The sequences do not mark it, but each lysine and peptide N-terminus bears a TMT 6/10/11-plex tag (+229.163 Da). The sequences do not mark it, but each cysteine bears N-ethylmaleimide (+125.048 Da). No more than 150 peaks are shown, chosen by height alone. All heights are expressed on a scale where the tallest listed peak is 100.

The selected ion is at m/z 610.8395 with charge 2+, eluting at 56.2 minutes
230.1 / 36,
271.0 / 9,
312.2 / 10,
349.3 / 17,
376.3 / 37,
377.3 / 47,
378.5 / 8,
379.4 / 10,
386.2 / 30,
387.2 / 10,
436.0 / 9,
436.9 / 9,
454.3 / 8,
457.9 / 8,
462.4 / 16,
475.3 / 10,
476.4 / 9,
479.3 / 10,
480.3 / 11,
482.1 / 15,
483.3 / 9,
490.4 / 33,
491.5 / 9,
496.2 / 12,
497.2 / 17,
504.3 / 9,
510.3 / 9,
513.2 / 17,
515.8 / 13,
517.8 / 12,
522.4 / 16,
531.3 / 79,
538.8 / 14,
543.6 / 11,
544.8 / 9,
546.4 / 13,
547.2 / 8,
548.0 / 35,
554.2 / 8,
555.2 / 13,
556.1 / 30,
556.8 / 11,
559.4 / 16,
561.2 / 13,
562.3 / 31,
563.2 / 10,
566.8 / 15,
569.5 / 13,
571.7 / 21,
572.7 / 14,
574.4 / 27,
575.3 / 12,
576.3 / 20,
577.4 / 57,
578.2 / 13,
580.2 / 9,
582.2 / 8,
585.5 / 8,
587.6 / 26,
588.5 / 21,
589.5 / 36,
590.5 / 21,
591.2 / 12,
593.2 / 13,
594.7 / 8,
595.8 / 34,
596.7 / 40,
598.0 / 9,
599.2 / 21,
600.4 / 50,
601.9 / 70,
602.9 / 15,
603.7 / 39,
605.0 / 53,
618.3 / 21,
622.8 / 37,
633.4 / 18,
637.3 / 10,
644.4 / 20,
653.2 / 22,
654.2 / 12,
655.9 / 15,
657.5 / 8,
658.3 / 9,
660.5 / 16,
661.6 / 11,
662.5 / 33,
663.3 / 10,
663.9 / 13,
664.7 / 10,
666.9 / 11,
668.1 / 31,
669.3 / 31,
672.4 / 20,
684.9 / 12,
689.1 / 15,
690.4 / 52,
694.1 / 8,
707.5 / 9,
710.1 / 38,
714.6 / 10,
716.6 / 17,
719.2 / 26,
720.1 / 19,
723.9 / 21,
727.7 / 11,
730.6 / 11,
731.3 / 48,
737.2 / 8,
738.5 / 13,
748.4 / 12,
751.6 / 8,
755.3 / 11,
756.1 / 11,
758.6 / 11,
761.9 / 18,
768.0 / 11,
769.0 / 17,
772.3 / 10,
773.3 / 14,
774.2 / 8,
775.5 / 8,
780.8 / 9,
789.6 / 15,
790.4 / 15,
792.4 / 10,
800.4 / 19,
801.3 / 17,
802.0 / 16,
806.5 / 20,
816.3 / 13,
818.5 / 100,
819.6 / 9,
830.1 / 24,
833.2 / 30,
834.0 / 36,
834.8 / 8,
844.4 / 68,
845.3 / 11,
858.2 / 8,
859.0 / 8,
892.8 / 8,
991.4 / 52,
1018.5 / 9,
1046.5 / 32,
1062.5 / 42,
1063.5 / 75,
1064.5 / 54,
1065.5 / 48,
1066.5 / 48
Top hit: FLSIQCR [very strong]
Formula: C52[13C]4H90N13[15N]O14S
Monoisotopic mass: 1219.6586 Da
Cleavages seen: 6 of 6
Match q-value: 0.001
Protein match: 3'-5' exoribonuclease 1 (Eri1, Q7TMF2)
Taxon: Mus musculus
Peak labels:
  349.3 a(1)
  377.3 b(1)
  462.4 a(2)
  490.4 b(2)
  491.5 b(2) isotope
  513.2 y(3)-H2O
  531.3 y(3)
  559.4 b(3)-H2O
  577.4 b(3)
  578.2 b(3) isotope
  601.9 p-H2O^2
  644.4 y(4)
  690.4 b(4)
  731.3 y(5)
  818.5 b(5)
  819.6 b(5) isotope
  844.4 y(6)
  845.3 y(6) isotope
  1046.5 b(6)

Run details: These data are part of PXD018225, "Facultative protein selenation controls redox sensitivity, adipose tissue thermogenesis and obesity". The biological material was derived from Mus musculus. Proteins were cut into peptides with trypsin. Acquired on LTQ Orbitrap Velos with CID. The fragment scans are low resolution (about ±0.5 m/z).